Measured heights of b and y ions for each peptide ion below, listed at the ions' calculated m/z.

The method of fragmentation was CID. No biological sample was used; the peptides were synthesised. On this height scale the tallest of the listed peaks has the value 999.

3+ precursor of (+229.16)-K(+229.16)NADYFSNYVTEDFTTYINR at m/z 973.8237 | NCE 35
351.2392/21 b2^2+
386.7577/42 b3^2+
402.2459/42 y3
444.2712/478 b4^2+
525.8029/149 b5^2+
565.3093/96 y4
587.4281/42 b1
599.3370/255 b6^2+
630.2988/21 y10^2+
642.8531/170 b7^2+
666.3569/117 y5
699.8745/999 b8^2+
701.4710/308 b2
761.3646/21 y12^2+
767.4046/627 y6
772.5081/85 b3
781.4062/553 b9^2+
818.3861/53 y13^2+
830.9404/893 b10^2+
861.9021/21 y14^2+
881.4642/244 b11^2+
887.5351/170 b4
914.4730/383 y7
935.4363/21 y15^2+
945.9855/234 b12^2+
1003.4990/500 b13^2+
1029.5000/255 y8
1050.5984/64 b5
1077.0332/170 b14^2+
1110.0000/21 y18^2+
1127.5570/106 b15^2+
1158.5426/223 y9
1178.0809/64 b16^2+
1197.6669/85 b6
1259.5902/723 y10
1284.6989/32 b7
1316.1545/21 b18^2+
1358.6587/287 y11
1373.1760/32 b19^2+
1398.7418/53 b8
1521.7220/53 y12
1561.8051/21 b9
1635.7649/21 y13
1660.8735/11 b10
1722.7970/32 y14

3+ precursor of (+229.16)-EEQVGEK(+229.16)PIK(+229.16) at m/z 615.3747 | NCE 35
188.6415/20 y1^2+
359.2128/230 b1
376.2757/340 y1
472.3389/669 y4^2+
488.2554/350 b2
489.3598/120 y2
536.8602/70 y5^2+
565.3709/300 y6^2+
586.4125/999 y3
616.3140/100 b3
629.8558/649 b7^2+
678.3822/60 b8^2+
678.9344/370 y8^2+
715.3824/220 b4
734.9242/280 b9^2+
743.4557/539 y9^2+
772.4039/120 b5
901.4465/450 b6
943.6705/40 y4
1072.7130/40 y5
1129.7345/60 y6
1258.7043/40 b7

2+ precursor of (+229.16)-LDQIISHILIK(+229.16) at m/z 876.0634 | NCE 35
343.2543/210 b1
376.2757/749 y1
458.2812/999 b2
489.3598/460 y2
518.8030/160 b7^2+
526.8551/30 y7^2+
575.3451/200 b8^2+
583.3972/20 y8^2+
586.3398/639 b3
602.4438/919 y3
631.8871/150 b9^2+
647.4265/30 y9^2+
688.4291/70 b10^2+
699.4238/779 b4
704.9399/70 y10^2+
715.5280/470 y4
812.5079/789 b5
852.5869/450 y5
899.5400/430 b6
939.6189/809 y6
1036.5989/480 b7
1052.7029/669 y7
1149.6830/529 b8
1165.7870/200 y8
1262.7670/480 b9
1293.8456/549 y9
1375.8511/450 b10
1408.8726/180 y10

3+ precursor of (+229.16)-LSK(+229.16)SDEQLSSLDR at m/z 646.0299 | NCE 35
343.2543/60 b1
394.2757/60 b3^2+
403.2299/10 y3
430.2863/10 b2
437.7917/40 b4^2+
490.2620/30 y4
495.3052/999 b5^2+
559.8265/230 b6^2+
577.2940/80 y5
623.8558/340 b7^2+
680.3978/200 b8^2+
690.3781/70 y6
723.9139/140 b9^2+
753.9017/40 y11^2+
767.4299/100 b10^2+
797.4177/130 y12^2+
818.4366/80 y7
823.9719/50 b11^2+
874.5762/10 b4
881.4854/839 b12^2+
947.4792/350 y8
989.6031/20 b5
1149.5382/10 y10

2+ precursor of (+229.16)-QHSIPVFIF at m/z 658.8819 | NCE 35
279.1703/20 y2
348.2055/20 b4^2+
396.7319/20 b5^2+
426.2387/20 y3
446.2661/190 b6^2+
495.2877/20 b2
519.8004/999 b7^2+
576.3423/539 b8^2+
582.3197/20 b3
622.3599/320 y5
695.4038/569 b4
891.5250/100 b6
1038.5934/60 b7

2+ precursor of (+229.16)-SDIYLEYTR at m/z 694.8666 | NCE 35
276.1666/20 y2
317.2022/80 b1
422.7136/110 y6^2+
432.2292/999 b2
439.2299/629 y3
545.3132/240 b3
568.2725/90 y4
681.3566/100 y5
708.3766/390 b4
821.4606/410 b5
844.4199/220 y6
950.5032/969 b6
957.5040/979 y7
1072.5310/140 y8
1113.5665/220 b7
1214.6143/160 b8

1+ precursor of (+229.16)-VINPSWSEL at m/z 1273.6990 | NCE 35
442.3227/250 b2
534.2559/20 y4
556.3656/879 b3
653.4184/100 b4
718.3406/260 y6
740.4504/390 b5
832.3835/70 y7
926.5297/589 b6
945.4677/40 y8
1013.5618/509 b7
1142.6044/999 b8

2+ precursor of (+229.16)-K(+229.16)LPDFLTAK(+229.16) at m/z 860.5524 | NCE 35
376.2757/210 y1
447.3128/170 y2
456.7996/100 b4^2+
530.3338/30 b5^2+
548.3605/190 y3
586.8758/130 b6^2+
587.4281/729 b1
637.3997/30 b7^2+
661.4446/100 y4
672.9182/200 b8^2+
700.5121/649 b2
797.5649/10 b3
808.5130/999 y5
912.5919/979 b4
923.5400/40 y6
1020.5927/819 y7
1059.6603/70 b5
1133.6768/420 y8
1172.7444/160 b6
1273.7920/70 b7
1344.8291/160 b8